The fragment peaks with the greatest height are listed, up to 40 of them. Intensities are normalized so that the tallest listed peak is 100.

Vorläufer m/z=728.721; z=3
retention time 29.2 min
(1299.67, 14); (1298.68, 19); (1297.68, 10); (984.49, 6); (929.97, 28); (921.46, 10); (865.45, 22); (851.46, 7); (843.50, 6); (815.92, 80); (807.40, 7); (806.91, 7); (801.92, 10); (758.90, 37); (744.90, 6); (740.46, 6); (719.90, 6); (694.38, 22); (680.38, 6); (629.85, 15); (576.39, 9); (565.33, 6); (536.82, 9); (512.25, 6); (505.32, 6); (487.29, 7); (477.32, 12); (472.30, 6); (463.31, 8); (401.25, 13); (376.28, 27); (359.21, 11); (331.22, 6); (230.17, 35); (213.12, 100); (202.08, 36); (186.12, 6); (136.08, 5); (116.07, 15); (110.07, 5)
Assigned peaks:
ion	m/z
y1	116.07
y2	213.12
intact tag	230.17
b5^2	487.29
b6^2	536.82
b7^2	565.33
b8^2	629.85
b9^2	694.38
b10^2	758.90
b11-H2O^2	806.91
b11-NH3^2	807.40
b11^2	815.92
b12^2	865.45
b13-NH3^2	921.46
b13^2	929.97
Ranked matches:
1. (tmt)-GK(tmt)AEEVGEEENVELPP [99%]
Formula: C89[13C]8H156N20[15N]2O34 | Theoretical neutral mass: 2183.1363 Da | Backbone bonds with an ion: 11 of 15 | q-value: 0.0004 | Order not fixed by the main ion series: G1-E5

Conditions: Taxonomy: Chryseobacterium sp. P567. The sample: strain: WX1; material: cells; time: 24 h; medium: doxycycline degradation medium. Peptides were generated by digestion with trypsin. Instrument and fragmentation method: Orbitrap Exploris 480, HCD.